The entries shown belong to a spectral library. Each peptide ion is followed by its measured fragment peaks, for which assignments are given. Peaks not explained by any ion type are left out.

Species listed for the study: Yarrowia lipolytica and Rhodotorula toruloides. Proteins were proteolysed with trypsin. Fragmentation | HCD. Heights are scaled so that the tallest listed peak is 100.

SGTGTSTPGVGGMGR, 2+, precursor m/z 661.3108
159.0755:2 [int(GT)];
228.0976:2 [b3-18];
232.1396:2 [y2];
246.1075:3 [b3];
285.1186:3 [b4-18];
303.1277:2 [b4];
365.6860:4 [y8(2+)];
386.1669:10 [b5-18];
404.1767:3 [b5];
420.2024:2 [y4];
473.2000:4 [b6-18];
477.2241:13 [y5];
574.2460:10 [b7-18];
576.2899:2 [y6];
580.2799:4 [y13-18(2+)];
592.2604:3 [b7];
633.3137:5 [y7];
652.3060:11 [parent-18(2+)];
713.3408:2 [y8-17];
730.3657:100 [y8];
831.4124:19 [y9];
918.4442:31 [y10];
1019.4931:9 [y11];
1076.5114:11 [y12]
Probability: 99%

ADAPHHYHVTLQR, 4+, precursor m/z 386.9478
110.0710:48 [H immonium];
136.0753:11 [Y immonium];
159.0765:52 [a2];
175.1190:39 [y1];
187.0717:15 [b2];
235.1192:32 [int(PH)];
273.1358:15 [int(HY-28)];
275.1252:17 [int(HH)];
301.1313:18 [int(HY)];
372.1801:14 [int(PHH)];
397.5458:25 [y9(3+)];
399.2358:11 [y3-17];
416.2630:77 [y3];
429.8966:44 [y10(3+)];
491.9179:17 [y12(3+)];
517.3115:100 [y4];
527.2889:55 [y8(2+)];
595.8152:31 [y9(2+)];
616.3791:51 [y5];
644.3391:30 [y10(2+)];
753.4431:31 [y6];
916.5039:38 [y7];
1053.5632:20 [y8]
Probability: 99%

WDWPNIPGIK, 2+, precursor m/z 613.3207
129.1021:4 [y1-18];
147.1127:5 [y1];
159.0910:51 [W immonium];
212.1036:3 [int(PN)];
302.1128:23 [b2];
369.7292:6 [y7(2+)];
414.2708:38 [y4];
454.2541:7 [y8-17(2+)];
462.7679:14 [y8(2+)];
488.1935:8 [b3];
527.3565:4 [y5];
592.3448:4 [int(PNIPGI)];
604.8110:5 [parent-17(2+)];
641.3986:6 [y6];
738.4501:100 [y7];
812.3732:3 [b6];
924.5292:30 [y8];
1039.5540:17 [y9]
Probability: 99%

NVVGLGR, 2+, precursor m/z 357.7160
157.0961:1 [int(VG)];
158.0915:3 [y1-17];
175.1179:7 [y1];
186.1227:78 [a2];
214.1176:16 [b2];
215.1129:6 [y2-17];
232.1395:6 [y2];
313.1868:2 [b3];
328.1971:2 [y3-17];
345.2237:3 [y3];
385.2190:3 [y4-17];
402.2453:45 [y4];
484.2878:3 [y5-17];
501.3138:100 [y5];
600.3801:2 [y6]
Probability: 99%